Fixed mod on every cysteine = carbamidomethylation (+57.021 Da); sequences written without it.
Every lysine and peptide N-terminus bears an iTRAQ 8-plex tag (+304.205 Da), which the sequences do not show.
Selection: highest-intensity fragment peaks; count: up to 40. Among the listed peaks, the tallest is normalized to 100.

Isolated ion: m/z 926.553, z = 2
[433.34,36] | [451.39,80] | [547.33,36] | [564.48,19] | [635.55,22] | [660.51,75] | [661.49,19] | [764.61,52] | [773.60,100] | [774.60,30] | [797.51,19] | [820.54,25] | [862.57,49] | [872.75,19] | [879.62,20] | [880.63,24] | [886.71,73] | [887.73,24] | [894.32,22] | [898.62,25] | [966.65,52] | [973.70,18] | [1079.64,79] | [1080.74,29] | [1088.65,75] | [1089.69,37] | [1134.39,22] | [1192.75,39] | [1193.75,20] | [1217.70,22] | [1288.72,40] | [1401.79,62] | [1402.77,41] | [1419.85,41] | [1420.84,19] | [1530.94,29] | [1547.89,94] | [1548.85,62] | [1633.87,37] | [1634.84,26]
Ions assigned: 773.60 -> b4, 451.39 -> y1, 1079.64 -> y7, 660.51 -> b3, 1088.65 -> b7, 886.71 -> b5, 1401.79 -> b10, 966.65 -> y6, 764.61 -> y4, 862.57 -> y5-NH3, 1402.77 -> b10 13C, 1419.85 -> y10, 1288.72 -> b9, 1192.75 -> y8, 1089.69 -> b7 13C, 433.34 -> b1, 547.33 -> b2, 774.60 -> b4 13C, 1080.74 -> y7 13C, 887.73 -> b5 13C, 635.55 -> y3, 1217.70 -> b8, 1193.75 -> y8 13C, 879.62 -> y5, 564.48 -> y2, 1420.84 -> y10 13C, 661.49 -> b3 13C, 973.70 -> b6
Likeliest peptide: QNLILSDEAIK
Conf.: very strong
Formula: C68[13C]14H142N20[15N]2O25; Monoisotopic mass: 1851.0927 Da; Bonds covered: 10 of 10; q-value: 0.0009; Residues whose order the peaks leave open: none

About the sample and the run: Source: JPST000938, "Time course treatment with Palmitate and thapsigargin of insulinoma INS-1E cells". The sample originates from Rattus rattus. Recorded for this sample: material: INS-1E insulinoma cells; strain: INS-1E. The peptides come from proteins digested with trypsin. Spectra from LTQ Orbitrap Velos, fragmentation method CID. Fragment m/z values are accurate only to about 0.5.